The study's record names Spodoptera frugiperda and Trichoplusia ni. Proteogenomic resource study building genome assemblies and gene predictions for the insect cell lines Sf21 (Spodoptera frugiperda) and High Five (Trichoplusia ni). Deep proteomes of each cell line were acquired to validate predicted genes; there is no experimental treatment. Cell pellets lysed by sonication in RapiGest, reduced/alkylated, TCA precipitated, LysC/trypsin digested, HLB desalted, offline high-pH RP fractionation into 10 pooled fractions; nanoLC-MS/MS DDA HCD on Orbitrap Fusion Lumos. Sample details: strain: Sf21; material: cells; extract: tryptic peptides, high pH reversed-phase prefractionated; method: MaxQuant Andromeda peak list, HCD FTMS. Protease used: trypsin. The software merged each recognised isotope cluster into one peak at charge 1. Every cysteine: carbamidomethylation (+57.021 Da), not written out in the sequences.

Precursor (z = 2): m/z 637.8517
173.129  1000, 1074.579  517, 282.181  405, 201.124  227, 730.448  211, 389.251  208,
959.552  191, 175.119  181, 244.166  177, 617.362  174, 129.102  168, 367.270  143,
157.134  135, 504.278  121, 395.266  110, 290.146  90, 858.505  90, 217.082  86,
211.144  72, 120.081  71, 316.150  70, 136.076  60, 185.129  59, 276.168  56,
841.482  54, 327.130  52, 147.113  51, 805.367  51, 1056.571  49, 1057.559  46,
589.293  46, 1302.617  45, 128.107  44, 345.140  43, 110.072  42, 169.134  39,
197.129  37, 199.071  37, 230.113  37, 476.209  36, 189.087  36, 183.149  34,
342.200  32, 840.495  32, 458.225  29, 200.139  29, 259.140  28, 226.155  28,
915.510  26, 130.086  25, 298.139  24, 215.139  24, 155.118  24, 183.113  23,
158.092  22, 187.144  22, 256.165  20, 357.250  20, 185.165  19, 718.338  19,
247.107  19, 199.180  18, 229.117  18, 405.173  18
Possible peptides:
1. TVDTQLLDLTR	secure
Mods: none
Error: +0.8 ppm
Matched intensity: 64%
Bond coverage: 9 of 10
Order not fixed by the main ion series: T1-V2
Peak labels:
158.092  y1-NH3
173.129  a2
175.119  y1
183.113  b2-H2O
187.144  int(LT-CO)
189.087  int(DT-CO)
197.129  int(LT-H2O)
199.071  int(DT-H2O)
201.124  b2
215.139  int(LT)
217.082  int(DT)
229.117  int(LD)
230.113  int(TQ)
259.140  y2-NH3
276.168  y2
298.139  b3-H2O
316.150  b3
327.130  int(DTQ-H2O)
342.200  int(LLD)
345.140  int(DTQ)
389.251  y3
458.225  int(DTQL)
504.278  y4
617.362  y5
730.448  y6
840.495  y7-H2O
841.482  y7-NH3
858.505  y7
959.552  y8
1056.571  y9-H2O
1057.559  y9-NH3
1074.579  y9